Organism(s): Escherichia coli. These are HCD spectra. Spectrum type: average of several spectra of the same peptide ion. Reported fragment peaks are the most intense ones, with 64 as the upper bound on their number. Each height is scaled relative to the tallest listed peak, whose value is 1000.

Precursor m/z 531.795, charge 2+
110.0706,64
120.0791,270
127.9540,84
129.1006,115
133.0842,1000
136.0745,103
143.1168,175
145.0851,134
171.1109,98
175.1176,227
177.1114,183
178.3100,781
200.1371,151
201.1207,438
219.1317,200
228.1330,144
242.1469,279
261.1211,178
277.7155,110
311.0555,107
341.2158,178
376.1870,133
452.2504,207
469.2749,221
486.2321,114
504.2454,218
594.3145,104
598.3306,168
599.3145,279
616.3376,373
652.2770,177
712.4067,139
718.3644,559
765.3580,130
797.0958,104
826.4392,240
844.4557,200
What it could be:
1) QVIQFIDLS	0.99
PTMs: none
Calculated mass: 1061.5757 Da
Explained intensity: 44%
Bond coverage: 5 of 8
From protein: DNA protection during starvation protein (dps, P0ABT2)
Position in protein: 36-44
Species: Escherichia coli
Order not shown by the fragments: Q1-V2, I6-D7, L8-S9
Identified fragments: immonium F (120.0791), a2 (200.1371), y2-H2O (201.1207), y2 (219.1317), b2 (228.1330), b3 (341.2158), int FID (376.1870), b4-NH3 (452.2504), b4 (469.2749), int QFID (504.2454), y5 (594.3145), b5-H2O (598.3306), b5-NH3 (599.3145), b5 (616.3376), b6-NH3 (712.4067), b7-H2O (826.4392), b7 (844.4557)